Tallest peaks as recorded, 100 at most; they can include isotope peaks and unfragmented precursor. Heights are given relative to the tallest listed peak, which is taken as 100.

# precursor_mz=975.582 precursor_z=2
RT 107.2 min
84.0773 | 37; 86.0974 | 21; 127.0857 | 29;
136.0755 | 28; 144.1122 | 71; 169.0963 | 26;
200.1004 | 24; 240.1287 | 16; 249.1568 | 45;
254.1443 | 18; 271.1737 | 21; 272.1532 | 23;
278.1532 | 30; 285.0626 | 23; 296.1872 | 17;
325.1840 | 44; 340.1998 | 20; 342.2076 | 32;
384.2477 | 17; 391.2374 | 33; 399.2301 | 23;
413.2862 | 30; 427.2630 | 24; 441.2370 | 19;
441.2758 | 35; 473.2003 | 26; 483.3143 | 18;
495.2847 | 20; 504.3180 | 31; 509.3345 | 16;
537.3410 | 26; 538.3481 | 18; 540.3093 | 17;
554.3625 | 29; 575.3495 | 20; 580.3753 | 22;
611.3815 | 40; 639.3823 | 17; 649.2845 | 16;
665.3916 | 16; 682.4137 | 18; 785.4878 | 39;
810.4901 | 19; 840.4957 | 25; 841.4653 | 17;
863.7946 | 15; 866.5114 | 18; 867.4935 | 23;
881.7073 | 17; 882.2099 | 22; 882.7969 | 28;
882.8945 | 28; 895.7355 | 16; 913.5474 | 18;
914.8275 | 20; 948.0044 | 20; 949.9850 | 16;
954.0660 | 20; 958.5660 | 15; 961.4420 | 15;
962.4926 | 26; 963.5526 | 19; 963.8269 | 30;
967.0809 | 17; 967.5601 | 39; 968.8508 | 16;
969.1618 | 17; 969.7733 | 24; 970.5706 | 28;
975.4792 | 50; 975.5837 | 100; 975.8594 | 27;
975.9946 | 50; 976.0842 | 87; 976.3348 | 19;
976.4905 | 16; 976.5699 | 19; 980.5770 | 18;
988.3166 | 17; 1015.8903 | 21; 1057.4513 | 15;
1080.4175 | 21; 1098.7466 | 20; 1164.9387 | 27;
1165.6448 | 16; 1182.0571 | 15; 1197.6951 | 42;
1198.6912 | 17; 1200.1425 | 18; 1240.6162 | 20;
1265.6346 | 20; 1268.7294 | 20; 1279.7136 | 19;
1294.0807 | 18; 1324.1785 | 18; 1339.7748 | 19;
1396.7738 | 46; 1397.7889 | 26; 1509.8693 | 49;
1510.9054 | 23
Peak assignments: 278.1532 y2+ +MK, 391.2374 y3+ +L, 504.3180 y4+ +L, 575.3495 y5+ +A, 785.4878 y7+ +PL, 913.5474 y8+ +Q, 970.5706 y9+ +G, 1197.6951 y12+ +GGI, 1268.7294 y13+ +A, 1339.7748 y14+ +A, 1396.7738 y15+ +G, 1509.8693 y16+ +L, 840.4957 y18++ +AV, 271.1737 b2+ +K(+43.01)V, 342.2076 b3+ +A, 441.2758 b4+ +V, 554.3625 b5+ +L, 611.3815 b6+ +G, 682.4137 b7+ +A, 810.4901 b9+ +AG, 867.4935 b10+ +G, 980.5770 b11+ +I, 1165.6448 b13+ +GQ, 254.1443 b2-NH3+, 325.1840 b3-NH3+, 537.3410 b5-NH3+, 665.3916 b7-NH3+, 963.5526 b11-NH3+, 144.1122 a1+, 413.2862 a4+, 967.0809 parent-NH3++, 200.1004 int GAA, 639.3823 int PLALLM, 86.0974 immonium L/I, 538.3481 b5-NH3+ iso1, 1198.6912 y12+ iso1, 1397.7889 y15+ iso1
Suggested sequence: K(+43.01)VAVLGAAGGIGQPLALLMK
Confidence: 0.85
Mods: carbamylation on K1
Formula: C88H156N24O23S
Theoretical neutral mass: 1949.1496 Da
Explained intensity: 40%
Bond coverage: 16 of 19
From protein: Malate dehydrogenase (L484_018688, W9S9W9)
Residues whose order the peaks leave open: K1-V2, P14-L15, M19-K20

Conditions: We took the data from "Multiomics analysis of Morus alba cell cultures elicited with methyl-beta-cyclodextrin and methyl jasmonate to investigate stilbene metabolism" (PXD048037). This one is from Morus alba. Sample details: material: suspension culture cells; extract: total protein, phenol extraction, tryptic digest. Digested with trypsin. Recorded with CID fragmentation (instrument: 6550 iFunnel Q-TOF LC/MS).